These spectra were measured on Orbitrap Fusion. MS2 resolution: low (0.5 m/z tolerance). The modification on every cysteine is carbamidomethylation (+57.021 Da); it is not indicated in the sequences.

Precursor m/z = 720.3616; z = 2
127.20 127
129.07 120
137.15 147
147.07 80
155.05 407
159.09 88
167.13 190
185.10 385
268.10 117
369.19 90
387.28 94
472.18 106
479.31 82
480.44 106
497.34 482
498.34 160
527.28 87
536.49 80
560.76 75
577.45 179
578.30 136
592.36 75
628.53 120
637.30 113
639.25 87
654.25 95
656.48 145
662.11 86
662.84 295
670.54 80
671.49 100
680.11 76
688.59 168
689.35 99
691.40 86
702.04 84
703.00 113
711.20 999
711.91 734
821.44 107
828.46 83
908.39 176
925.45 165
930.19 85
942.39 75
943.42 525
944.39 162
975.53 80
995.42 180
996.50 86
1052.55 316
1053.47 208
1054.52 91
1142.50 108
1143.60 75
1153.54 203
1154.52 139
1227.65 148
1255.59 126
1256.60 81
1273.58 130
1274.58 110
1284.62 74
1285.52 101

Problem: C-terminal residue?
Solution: Arginine, i.e. R.

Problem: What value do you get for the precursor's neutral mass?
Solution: Taking the proton mass 1.00728 off the m/z and then multiplying by 2 gives 1438.709 Da.

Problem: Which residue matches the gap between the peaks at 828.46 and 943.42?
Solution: Measured gap 114.96 versus residue mass 115.03: a match to aspartate (D).

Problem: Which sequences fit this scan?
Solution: R[Label:13C(6)15N(4)]PQGESYDQAIR[Label:13C(6)15N(4)]
Probability: 0.99

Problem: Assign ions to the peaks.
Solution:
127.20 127 n/a
129.07 120 n/a
137.15 147 n/a
147.07 80 n/a
155.05 407 n/a
159.09 88 n/a
167.13 190 y1-H2O
185.10 385 y1
268.10 117 n/a
369.19 90 y3
387.28 94 n/a
472.18 106 b8(2+)
479.31 82 y4-H2O
480.44 106 n/a
497.34 482 y4
498.34 160 y4 M+1
527.28 87 n/a
536.49 80 b9(2+)
560.76 75 n/a
577.45 179 n/a
578.30 136 b5
592.36 75 n/a
628.53 120 b11(2+) or y11-H2O(2+)
637.30 113 y11(2+) or a6
639.25 87 n/a
654.25 95 n/a
656.48 145 n/a
662.11 86 n/a
662.84 295 n/a
670.54 80 n/a
671.49 100 n/a
680.11 76 n/a
688.59 168 n/a
689.35 99 n/a
691.40 86 n/a
702.04 84 n/a
703.00 113 n/a
711.20 999 precursor-H2O(2+)
711.91 734 n/a
821.44 107 n/a
828.46 83 b7
908.39 176 n/a
925.45 165 b8-H2O
930.19 85 n/a
942.39 75 n/a
943.42 525 b8
944.39 162 b8 M+1
975.53 80 n/a
995.42 180 n/a
996.50 86 n/a
1052.55 316 n/a
1053.47 208 n/a
1054.52 91 n/a
1142.50 108 b10
1143.60 75 b10 M+1
1153.54 203 n/a
1154.52 139 n/a
1227.65 148 a11
1255.59 126 b11
1256.60 81 n/a
1273.58 130 y11
1274.58 110 y11 M+1
1284.62 74 n/a
1285.52 101 n/a

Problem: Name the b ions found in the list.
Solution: b5, b7, b8, b9, b10 and b11.

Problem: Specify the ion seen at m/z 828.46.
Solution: It is b7 at m/z 828.46: the first 7 residues (RPQGESY), charge 1+.

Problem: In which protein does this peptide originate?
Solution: Transcription elongation factor SPT6 (SUPT6H, Q7KZ85), residues 1178 to 1189.

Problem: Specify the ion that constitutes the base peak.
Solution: The ion at m/z 711.20 is precursor-H2O(2+), corresponding to the whole peptide after loss of water.